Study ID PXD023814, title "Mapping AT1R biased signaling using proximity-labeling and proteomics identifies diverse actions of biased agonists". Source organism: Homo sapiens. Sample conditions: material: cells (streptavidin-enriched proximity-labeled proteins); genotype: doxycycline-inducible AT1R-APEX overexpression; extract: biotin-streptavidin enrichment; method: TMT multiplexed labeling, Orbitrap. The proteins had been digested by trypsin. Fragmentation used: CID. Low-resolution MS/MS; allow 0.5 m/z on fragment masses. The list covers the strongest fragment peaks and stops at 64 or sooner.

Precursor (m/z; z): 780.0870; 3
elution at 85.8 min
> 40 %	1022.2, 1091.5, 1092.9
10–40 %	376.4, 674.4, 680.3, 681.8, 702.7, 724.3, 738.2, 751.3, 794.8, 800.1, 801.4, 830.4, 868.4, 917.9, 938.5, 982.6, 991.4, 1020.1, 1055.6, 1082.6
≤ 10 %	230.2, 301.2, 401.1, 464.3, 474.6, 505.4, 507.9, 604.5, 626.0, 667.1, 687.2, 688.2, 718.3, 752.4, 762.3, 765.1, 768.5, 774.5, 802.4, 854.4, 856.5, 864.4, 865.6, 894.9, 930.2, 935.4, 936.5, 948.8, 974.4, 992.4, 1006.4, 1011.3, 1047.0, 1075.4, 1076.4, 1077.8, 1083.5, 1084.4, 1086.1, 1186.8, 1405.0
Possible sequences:
1) (tmt)-AYSEALAAFGNGALFVEK(tmt), carrying a sodium ion in place of a proton (+21.982 Da) at an undetermined site (good)
Protein: Pyruvate carboxylase, mitochondrial (PC, P11498) | Neutral mass: 2337.239 Da
Peak assignments: 301.2 [b(1)], 376.4 [y(1)], 464.3 [b(2)], 507.9 [y(7)++], 667.1 [y(10)++], 680.3 [b(4)], 702.7 [y(11)++], 738.2 [y(12)++], 751.3 [b(5)], 752.4 [b(5) 13C], 794.8 [y(13)++], 830.4 [y(14)++], 864.4 [b(6)], 868.4 [y(5)-H2O], 935.4 [b(7)], 936.5 [b(7) 13C], 938.5 [y(16)++], 1006.4 [b(8)]